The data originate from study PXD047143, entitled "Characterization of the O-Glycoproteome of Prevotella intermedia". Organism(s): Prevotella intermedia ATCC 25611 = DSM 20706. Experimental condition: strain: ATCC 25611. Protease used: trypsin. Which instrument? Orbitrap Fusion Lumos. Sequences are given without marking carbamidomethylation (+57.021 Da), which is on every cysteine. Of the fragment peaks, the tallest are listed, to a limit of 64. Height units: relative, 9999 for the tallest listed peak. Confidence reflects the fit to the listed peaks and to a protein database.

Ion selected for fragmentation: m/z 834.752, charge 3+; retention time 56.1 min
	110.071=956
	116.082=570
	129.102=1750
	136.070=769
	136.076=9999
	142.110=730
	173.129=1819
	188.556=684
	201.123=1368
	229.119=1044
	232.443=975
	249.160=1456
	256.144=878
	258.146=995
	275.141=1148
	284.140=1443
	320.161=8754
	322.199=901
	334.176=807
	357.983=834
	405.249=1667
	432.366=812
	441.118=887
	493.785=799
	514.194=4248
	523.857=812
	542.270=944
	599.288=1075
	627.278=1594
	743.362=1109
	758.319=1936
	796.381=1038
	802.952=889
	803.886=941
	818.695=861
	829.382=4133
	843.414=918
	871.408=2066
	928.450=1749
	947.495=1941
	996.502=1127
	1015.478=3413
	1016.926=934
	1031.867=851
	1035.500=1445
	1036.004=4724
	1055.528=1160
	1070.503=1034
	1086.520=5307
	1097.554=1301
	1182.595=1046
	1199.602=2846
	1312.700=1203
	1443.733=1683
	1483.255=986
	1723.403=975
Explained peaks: y5 (542.270), y8 +SAE (829.382), y9 +V (928.450), y10 +S (1015.478), y11 +A (1086.520), y12 +L (1199.602), y13 +L (1312.700), y14 +M (1443.733), y19²⁺ (1035.500), b3 +VGY (320.161), a2 (129.102), DI-CO internal (201.123), DI internal (229.119), PW-CO internal (256.144), ASV internal (258.146), PW internal (284.140), GYL internal (334.176), PWDD internal (514.194), PWDDI internal (627.278), PWDDIM internal (758.319), immonium H (110.071), immonium Y (136.076)
Peptide candidates:
* VGYLPWDDIMLLASVSAEHNGSK (good, 90%)
PTMs: none
Formula: C112H172N28O35S
Measured neutral mass: 2501.234 Da